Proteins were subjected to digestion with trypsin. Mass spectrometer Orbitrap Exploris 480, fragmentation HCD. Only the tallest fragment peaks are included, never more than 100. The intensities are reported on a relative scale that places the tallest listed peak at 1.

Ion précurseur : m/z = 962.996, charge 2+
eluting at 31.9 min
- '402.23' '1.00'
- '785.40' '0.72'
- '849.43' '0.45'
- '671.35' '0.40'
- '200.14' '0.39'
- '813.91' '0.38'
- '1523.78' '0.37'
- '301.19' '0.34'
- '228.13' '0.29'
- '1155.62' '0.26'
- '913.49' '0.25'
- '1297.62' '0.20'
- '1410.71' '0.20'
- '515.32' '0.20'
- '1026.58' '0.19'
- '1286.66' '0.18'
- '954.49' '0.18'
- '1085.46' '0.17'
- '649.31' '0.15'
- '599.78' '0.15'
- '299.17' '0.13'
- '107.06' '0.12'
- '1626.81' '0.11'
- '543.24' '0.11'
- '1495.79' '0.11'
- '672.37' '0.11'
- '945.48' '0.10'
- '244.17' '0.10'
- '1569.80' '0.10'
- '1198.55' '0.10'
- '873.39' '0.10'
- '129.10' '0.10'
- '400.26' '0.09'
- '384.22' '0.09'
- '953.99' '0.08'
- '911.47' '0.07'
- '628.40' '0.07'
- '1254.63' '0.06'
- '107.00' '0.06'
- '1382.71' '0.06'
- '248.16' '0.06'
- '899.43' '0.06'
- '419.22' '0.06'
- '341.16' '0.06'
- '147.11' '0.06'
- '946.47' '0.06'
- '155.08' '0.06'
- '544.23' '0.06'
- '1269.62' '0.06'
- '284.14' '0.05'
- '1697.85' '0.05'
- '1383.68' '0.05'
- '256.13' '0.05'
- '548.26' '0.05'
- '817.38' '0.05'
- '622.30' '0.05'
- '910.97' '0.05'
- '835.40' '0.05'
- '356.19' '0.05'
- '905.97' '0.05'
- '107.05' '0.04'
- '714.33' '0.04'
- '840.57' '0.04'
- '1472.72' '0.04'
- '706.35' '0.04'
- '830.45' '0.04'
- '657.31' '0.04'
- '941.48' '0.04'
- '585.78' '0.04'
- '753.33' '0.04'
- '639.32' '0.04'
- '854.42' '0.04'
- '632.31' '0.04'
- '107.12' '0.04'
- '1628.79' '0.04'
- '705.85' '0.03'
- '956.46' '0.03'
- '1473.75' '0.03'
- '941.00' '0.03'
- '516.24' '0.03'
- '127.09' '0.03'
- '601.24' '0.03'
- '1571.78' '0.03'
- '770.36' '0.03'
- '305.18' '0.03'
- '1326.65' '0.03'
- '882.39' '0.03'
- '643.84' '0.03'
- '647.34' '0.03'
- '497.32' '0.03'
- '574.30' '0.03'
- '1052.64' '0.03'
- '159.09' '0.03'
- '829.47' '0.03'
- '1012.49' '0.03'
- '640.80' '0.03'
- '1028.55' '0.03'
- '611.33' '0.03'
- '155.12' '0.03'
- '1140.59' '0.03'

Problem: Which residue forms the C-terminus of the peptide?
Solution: The residue is lysine (K).

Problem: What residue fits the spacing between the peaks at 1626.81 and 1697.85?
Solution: The spacing comes out at 71.04. That corresponds to alanine (A), residue mass 71.04.

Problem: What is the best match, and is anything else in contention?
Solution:
1. NIAGPWMELKNPC[+71.0371]VGPK	0.90

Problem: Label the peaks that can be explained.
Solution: 127.09 int(GP-CO), 129.10 y1-H2O, 147.11 y1, 155.08 int(GP), 159.09 imm W, 200.14 a2, 228.13 b2, 244.17 y2, 284.14 int(PW), 299.17 b3, 301.19 y3, 341.16 int(GPW), 356.19 b4, 400.26 y4, 544.23 int(PWME), 574.30 y5, 611.33 a6, 622.30 b6-NH3, 639.32 b6, 643.84 y11++, 657.31 int(PWMEL), 671.35 y6, 753.33 b7-NH3, 770.36 b7, 785.40 y7, 813.91 y14++, 849.43 y15++, 882.39 b8-NH3, 905.97 y16++, 913.49 y8, 953.99 precursor-H2O++, 954.49 precursor-H2O++ isotope, 1012.49 b9, 1026.58 y9, 1140.59 b10, 1155.62 y10, 1254.63 b11, 1286.66 y11, 1569.80 y13, 1626.81 y14, 1697.85 y15

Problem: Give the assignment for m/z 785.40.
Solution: m/z 785.40, ion y7, the last 7 residues (NPCVGPK), charge 1+.

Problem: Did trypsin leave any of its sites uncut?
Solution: Total missed: 1 (after K10).

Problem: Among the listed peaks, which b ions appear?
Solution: b2, b3, b4, b6, b7, b9, b10 and b11.

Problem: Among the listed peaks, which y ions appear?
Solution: y1, y2, y3, y4, y5, y6, y7, y8, y9, y10, y11, y13, y14, y15 and y16.